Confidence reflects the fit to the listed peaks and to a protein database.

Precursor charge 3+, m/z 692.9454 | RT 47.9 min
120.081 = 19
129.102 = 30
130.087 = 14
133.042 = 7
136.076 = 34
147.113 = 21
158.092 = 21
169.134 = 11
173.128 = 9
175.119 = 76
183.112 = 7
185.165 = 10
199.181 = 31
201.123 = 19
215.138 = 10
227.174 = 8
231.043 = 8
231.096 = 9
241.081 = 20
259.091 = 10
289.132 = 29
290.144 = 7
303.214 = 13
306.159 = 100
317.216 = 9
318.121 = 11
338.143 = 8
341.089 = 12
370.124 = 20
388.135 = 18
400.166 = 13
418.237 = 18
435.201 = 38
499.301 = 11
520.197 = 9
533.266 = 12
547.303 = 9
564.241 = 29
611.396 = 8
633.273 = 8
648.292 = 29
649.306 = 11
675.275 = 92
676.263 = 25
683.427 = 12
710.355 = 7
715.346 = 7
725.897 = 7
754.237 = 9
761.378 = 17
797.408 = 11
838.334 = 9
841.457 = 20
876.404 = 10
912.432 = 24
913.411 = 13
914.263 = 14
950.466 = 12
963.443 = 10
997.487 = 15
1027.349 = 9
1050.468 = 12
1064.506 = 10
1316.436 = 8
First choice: C(+39.99)SQEEHC(+57.02)LSSDLDDDRK
Conf.: 0.75
Competing matches: n/a
Identified fragments:
147.113: y1
303.214: y2
418.237: y3
533.266: y4
648.292: y5
761.378: y6
876.404: y7
963.443: y8
1050.468: y9
231.043: b2
754.237: b6
914.263: b7
1027.349: b8
1316.436: b11
129.102: y1-H2O
130.087: y1-NH3
341.089: b3-H2O
133.042: immonium C(cam)

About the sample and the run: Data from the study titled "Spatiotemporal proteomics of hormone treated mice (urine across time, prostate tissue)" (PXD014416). Source species: Mus musculus. Sample conditions: material: prostate; treatment: untreated; time: 8 weeks. The sample was digested using trypsin. Instrument: Q Exactive (fragmentation by HCD).